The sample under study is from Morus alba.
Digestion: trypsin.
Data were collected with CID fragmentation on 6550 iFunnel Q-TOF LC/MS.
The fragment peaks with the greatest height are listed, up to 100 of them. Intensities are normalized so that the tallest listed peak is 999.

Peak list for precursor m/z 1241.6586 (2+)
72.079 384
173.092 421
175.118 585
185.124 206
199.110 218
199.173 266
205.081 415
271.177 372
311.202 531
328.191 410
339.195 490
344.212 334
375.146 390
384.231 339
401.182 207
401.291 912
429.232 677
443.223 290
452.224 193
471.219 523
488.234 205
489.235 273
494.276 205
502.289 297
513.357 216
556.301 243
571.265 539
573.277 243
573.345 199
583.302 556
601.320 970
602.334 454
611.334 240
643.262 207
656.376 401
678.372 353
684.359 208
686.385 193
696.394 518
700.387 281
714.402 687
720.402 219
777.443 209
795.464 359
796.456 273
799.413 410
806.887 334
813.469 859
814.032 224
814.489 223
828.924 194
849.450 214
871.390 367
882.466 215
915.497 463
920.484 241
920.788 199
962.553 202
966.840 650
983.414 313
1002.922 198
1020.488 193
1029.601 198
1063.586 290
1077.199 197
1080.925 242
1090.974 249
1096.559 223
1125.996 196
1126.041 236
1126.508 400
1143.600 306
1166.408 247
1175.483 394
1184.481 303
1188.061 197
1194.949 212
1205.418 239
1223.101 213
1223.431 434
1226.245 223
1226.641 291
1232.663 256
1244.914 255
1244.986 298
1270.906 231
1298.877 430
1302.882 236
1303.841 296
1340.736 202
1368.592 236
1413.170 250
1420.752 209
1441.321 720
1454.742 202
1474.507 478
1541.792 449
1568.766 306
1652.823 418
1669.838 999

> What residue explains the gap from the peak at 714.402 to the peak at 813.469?
Peak-to-peak difference 99.067; matches valine (V), residue mass 99.068.

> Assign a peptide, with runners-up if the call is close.
#1 ATSDLLLVQSDLYTLEDGFIIR: 0.99

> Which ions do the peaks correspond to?
72.079,immonium V
173.092,b_2
175.118,y_1
271.177,y_2-17
375.146,b_4
401.291,y_3
429.232,internal-SDLL
488.234,b_5
583.302,b_6-18
601.320,b_6
696.394,b_7-18
714.402,b_7
720.402,y_6
795.464,b_8-18
813.469,b_8
849.450,y_7
1063.586,y_9
1143.600,b_11
1226.641,y_10
1232.663,p-18^2
1454.742,y_12
1541.792,y_13
1652.823,y_14-17
1669.838,y_14